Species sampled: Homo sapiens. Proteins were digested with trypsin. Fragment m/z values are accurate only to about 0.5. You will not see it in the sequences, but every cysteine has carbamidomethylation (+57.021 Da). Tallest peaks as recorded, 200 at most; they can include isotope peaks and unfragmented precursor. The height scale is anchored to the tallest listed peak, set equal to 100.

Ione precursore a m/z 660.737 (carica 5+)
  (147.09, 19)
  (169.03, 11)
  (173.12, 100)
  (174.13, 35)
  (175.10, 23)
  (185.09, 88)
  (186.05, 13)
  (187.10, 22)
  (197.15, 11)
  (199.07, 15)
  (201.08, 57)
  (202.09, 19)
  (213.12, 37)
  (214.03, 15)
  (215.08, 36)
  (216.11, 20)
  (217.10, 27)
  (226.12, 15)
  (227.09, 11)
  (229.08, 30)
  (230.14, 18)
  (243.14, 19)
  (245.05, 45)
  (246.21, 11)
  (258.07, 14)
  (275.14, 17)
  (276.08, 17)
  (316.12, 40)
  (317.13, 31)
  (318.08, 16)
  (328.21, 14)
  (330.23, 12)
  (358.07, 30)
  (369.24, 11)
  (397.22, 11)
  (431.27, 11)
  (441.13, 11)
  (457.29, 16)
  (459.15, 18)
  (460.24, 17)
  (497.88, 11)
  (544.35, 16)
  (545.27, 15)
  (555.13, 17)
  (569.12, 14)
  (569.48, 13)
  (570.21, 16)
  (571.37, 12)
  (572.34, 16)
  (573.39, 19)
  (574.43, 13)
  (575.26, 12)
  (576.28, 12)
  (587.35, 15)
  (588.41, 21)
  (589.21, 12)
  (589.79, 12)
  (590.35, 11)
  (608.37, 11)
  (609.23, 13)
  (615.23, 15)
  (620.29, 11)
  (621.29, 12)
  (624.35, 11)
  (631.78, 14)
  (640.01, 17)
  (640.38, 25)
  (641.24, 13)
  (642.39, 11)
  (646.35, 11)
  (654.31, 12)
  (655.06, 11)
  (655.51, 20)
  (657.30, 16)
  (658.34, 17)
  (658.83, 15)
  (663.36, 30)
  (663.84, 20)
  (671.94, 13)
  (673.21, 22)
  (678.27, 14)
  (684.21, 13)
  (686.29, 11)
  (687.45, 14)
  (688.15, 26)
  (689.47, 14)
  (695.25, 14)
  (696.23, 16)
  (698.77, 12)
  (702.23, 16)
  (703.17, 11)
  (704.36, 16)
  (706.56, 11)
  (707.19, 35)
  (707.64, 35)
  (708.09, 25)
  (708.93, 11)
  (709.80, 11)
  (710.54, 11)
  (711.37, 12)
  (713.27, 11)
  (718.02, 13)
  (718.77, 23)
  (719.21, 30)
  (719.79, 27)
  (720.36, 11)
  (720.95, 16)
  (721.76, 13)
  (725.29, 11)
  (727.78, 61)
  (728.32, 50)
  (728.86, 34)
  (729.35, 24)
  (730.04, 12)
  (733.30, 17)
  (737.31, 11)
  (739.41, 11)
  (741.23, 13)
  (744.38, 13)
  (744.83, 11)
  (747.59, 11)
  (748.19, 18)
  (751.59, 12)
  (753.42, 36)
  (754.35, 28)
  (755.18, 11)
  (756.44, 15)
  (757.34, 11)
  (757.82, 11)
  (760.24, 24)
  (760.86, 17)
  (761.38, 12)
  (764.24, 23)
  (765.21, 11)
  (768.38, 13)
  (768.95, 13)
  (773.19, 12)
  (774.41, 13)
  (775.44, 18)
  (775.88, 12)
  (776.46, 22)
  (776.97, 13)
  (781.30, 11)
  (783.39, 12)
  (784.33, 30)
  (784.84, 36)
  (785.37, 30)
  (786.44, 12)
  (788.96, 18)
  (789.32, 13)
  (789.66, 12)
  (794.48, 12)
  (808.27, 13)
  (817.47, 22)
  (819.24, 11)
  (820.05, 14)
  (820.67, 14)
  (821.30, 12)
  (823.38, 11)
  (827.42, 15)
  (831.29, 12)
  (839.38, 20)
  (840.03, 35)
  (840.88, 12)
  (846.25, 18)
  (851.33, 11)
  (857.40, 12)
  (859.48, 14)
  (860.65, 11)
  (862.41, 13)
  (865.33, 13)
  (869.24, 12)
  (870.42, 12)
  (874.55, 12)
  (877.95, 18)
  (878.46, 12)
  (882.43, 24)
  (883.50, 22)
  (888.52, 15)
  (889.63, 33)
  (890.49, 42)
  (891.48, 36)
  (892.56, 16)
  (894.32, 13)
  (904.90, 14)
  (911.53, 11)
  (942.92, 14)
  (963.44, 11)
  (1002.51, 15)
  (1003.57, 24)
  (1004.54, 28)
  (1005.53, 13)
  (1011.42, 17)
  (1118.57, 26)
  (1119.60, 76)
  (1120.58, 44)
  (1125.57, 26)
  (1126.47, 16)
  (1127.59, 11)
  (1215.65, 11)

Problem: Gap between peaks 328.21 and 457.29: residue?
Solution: The distance between the peaks is 129.08, which fits the residue mass of glutamate (E), 129.04.

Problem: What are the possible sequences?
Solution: VLDELTLSKTDLEM[+15.9949]QIESLNEELAYMKK [99%]

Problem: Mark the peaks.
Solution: [(185.09, "a2"), (213.12, "b2"), (753.42, "y6"), (663.36, "y11(2+)"), (1125.57, "y9"), (640.38, "y5"), (882.43, "y7"), (147.09, "y1"), (1011.42, "y8"), (275.14, "y2"), (457.29, "b4"), (1126.47, "y9+i"), (570.21, "b5"), (328.21, "b3"), (641.24, "y5+i"), (1215.65, "b11")]

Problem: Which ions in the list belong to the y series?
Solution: y1, y2, y5, y6, y7, y8, y9 and y11.

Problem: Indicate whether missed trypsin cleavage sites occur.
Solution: Cleavage did not occur after K9 and K27; the total is 2.

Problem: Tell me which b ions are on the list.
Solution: b2, b3, b4, b5 and b11.

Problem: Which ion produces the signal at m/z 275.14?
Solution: m/z 275.14: y2, the last 2 residues (KK), charge 1+.